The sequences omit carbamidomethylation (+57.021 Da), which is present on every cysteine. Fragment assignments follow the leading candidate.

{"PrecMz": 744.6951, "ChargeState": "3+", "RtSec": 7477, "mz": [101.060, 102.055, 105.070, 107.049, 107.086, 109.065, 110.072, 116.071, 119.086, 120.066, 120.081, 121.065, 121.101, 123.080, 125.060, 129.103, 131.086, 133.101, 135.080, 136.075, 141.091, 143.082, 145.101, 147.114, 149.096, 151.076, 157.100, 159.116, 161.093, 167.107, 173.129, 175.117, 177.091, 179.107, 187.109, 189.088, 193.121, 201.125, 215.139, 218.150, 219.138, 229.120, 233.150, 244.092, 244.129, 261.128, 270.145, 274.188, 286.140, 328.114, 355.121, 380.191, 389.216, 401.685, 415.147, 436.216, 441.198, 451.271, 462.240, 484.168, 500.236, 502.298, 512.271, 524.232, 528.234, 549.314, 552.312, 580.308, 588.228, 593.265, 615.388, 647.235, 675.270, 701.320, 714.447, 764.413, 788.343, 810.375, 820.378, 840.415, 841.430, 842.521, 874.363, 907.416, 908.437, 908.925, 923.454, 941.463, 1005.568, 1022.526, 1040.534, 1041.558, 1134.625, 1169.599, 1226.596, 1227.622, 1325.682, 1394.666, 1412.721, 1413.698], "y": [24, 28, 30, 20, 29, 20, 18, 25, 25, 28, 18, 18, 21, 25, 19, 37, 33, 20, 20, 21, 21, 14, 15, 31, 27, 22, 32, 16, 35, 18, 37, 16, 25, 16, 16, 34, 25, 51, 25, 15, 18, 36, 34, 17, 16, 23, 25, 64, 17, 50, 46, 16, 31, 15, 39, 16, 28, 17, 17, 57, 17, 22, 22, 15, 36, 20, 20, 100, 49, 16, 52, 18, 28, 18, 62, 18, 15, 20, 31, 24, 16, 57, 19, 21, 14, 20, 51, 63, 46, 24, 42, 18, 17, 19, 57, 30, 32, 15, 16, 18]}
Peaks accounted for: 120.066: y1+, 233.150: y2+, 380.191: y3+, 820.378: y7+, 907.416: y8+, 201.125: b2+, 451.271: b4+, 580.308: b5+, 840.415: b7+, 941.463: b8+, 1040.534: b9+, 1169.599: b10+, 1226.596: b11+, 1325.682: b12+, 1412.721: b13+, 102.055: y1-H2O+, 215.139: y2-H2O+, 1227.622: y12-CH4SO+, 923.454: b8-H2O+, 462.240: b8-H2O++, 1022.526: b9-H2O+, 173.129: a2+, 552.312: a5+, 244.129: GVS internal, 286.140: VEG internal, 328.114: PDD internal, 415.147: SPDD internal, 441.198: PDDL internal, 701.320: PDDLM[Oxidation]L internal, 110.072: Imm-H, 136.075: Imm-Y
Likeliest peptide: LSLHEPYTVEGVSPDDLM[Oxidation]LT
Conf.: high, 95%
Modifications: oxidation on M18; Error: -1.5 ppm; Share of listed intensity explained: 36%; Bond coverage: 13 of 19; Specificity: one end was not made by the enzyme; Order not fixed by the main ion series: L1-S2, L3-H4, P6-Y7, P14-L17

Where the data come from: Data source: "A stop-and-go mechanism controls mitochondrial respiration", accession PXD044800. Source species: Saccharomyces cerevisiae. Sample details: material: mitochondria. Peptides were generated by digestion with trypsin. The data come from Orbitrap Exploris 480.